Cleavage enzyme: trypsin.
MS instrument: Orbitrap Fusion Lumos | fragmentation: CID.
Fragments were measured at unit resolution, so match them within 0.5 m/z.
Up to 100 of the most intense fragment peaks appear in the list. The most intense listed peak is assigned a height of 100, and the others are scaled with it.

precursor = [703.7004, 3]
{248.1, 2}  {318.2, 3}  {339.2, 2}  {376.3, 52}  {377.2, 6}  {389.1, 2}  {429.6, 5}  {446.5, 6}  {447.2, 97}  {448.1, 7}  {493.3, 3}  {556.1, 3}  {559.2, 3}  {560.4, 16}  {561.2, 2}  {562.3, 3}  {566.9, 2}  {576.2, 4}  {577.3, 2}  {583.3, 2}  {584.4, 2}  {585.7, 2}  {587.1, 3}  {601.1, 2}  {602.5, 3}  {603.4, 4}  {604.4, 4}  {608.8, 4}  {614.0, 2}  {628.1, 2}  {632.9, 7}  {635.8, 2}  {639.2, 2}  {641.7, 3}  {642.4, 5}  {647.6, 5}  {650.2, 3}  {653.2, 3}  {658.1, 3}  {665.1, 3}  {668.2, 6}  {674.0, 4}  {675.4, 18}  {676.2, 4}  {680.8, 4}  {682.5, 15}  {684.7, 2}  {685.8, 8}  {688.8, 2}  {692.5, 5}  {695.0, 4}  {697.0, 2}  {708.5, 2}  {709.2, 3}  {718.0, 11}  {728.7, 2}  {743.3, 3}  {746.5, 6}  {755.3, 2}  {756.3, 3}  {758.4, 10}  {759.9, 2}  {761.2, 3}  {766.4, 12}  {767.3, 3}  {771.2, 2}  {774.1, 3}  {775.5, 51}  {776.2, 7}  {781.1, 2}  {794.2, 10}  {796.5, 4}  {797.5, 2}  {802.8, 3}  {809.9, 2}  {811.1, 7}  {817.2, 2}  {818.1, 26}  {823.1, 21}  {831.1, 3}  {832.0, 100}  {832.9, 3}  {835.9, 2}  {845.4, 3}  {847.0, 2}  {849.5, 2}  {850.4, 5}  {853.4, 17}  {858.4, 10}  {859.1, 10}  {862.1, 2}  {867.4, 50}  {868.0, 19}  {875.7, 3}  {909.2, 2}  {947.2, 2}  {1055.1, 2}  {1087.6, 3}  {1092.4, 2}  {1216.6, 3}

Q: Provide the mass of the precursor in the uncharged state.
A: (m/z − 1.00728) × 3 = 2108.079 Da.

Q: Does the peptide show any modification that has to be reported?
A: Yes: a TMT 6/10/11-plex tag on K16.

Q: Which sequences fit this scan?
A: {"FHNLEGFLEEFADIAK[TMT6plex]": "high"}

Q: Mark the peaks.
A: y1 = 376.3, y2 = 447.2, y3 = 560.4, y4 = 675.4, y5 = 746.5, y9²⁺ = 632.9, b7 = 845.4, b9 = 1087.6, b10 = 1216.6, b10²⁺ = 608.8, b11²⁺ = 682.5, b12²⁺ = 718.0, b13²⁺ = 775.5, b14²⁺ = 832.0, b15²⁺ = 867.4, b13-H2O²⁺ = 766.4, b14-H2O²⁺ = 823.1, b15-H2O²⁺ = 858.4, y1 M+1 = 377.2, y2 M+1 = 448.1, y3 M+1 = 561.2

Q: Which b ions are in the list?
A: b7, b9, b10, b11, b12, b13, b14 and b15.

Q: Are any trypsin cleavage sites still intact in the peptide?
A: Count: 0.

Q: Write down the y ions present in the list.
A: y1, y2, y3, y4, y5 and y9.